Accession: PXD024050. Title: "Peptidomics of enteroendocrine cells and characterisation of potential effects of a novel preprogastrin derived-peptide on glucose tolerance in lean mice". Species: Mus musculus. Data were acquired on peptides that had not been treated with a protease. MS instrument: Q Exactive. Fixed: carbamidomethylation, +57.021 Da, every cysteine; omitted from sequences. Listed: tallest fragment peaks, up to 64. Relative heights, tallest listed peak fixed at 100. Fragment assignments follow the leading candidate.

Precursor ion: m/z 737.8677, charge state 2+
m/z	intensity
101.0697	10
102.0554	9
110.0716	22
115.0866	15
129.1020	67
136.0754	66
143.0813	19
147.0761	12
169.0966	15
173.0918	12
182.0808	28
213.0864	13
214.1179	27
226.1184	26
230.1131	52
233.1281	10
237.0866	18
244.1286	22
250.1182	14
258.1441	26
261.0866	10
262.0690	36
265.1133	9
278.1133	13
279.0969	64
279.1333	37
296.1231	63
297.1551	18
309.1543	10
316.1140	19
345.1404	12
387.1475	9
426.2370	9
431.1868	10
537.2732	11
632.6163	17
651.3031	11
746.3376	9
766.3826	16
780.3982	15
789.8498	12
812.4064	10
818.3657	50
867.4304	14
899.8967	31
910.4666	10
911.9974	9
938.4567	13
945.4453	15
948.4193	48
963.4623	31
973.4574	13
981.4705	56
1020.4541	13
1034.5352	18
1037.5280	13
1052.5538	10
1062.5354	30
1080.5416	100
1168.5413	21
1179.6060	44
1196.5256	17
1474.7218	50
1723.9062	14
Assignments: b11+ 1080.5416, Imm-Y 136.0754, y2-NH3+ 279.0969, y2+ 296.1231, b10+ 981.4705, p+ 1474.7218, b12+ 1179.6060, b10-H2O+ 963.4623, b11-H2O+ 1062.5354, y1+ 182.0808, internal NV 214.1179, b3-H2O+ 226.1184, b3+ 244.1286, Imm-H 110.0716, b2+ 143.0813, b4-H2O+ 297.1551, a2+ 115.0866, b8+ 780.3982, b9+ 867.4304, y2-H2O+ 278.1133, internal AT 173.0918, y9++ 537.2732, Imm-Q 101.0697
Call: AATASQLHSNVVNY [near certain]
PTMs: none; Molecular formula: C63H99N19O22; Theoretical neutral mass: 1473.7212 Da; Precursor error: -0.2 ppm; Intensity explained: 50%; Bond coverage: 9 of 13; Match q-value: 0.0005; Precursor neutral mass: 1473.721 Da; Stretches of unproven order: A4-S5, Q6-H8